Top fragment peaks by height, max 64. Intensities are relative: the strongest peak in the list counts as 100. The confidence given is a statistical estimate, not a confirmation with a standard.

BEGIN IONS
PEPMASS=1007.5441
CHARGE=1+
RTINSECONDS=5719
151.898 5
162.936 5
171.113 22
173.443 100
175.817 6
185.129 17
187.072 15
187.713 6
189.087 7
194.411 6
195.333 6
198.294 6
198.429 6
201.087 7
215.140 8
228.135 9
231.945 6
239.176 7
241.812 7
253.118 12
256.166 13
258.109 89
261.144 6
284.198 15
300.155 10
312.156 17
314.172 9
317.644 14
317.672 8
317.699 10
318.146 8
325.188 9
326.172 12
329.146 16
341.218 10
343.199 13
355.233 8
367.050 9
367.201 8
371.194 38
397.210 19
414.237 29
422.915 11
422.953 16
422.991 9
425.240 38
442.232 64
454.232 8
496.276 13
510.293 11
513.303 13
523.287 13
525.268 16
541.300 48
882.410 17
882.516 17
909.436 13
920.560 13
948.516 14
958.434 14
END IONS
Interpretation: GEALAVLTSF
Reliability: 0.99
Molecular formula: C46H74N10O15 | Error: +3.3 ppm | Explained intensity: 39% | Bonds covered: 6 of 9 | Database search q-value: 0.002 | From protein: Extended synaptotagmin-1 (ESYT1, Q9BSJ8) | Protein's organism: Homo sapiens | Observed mass: 1006.537 Da | Residues whose order the peaks leave open: G1-E2, L7-T8, S9-F10
Peak identities:
mz,ion
258.11,b(3)+
442.23,b(5)+
541.30,b(6)+
371.19,b(4)+
414.24,a(5)+
187.07,b(2)+
284.20,int(LAV)
523.29,b(6)-H2O+
256.17,int(ALA)
343.20,a(4)+
513.30,a(6)+
253.12,y(2)+
314.17,int(EAL)
355.23,int(ALAV)

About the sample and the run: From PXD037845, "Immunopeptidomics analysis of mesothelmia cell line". Taxonomy: Homo sapiens. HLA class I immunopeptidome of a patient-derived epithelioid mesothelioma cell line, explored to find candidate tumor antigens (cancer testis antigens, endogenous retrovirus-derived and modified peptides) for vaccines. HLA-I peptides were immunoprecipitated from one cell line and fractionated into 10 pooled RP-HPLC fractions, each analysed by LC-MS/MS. The peptides were measured without protease digestion. Spectrometer: Orbitrap Fusion.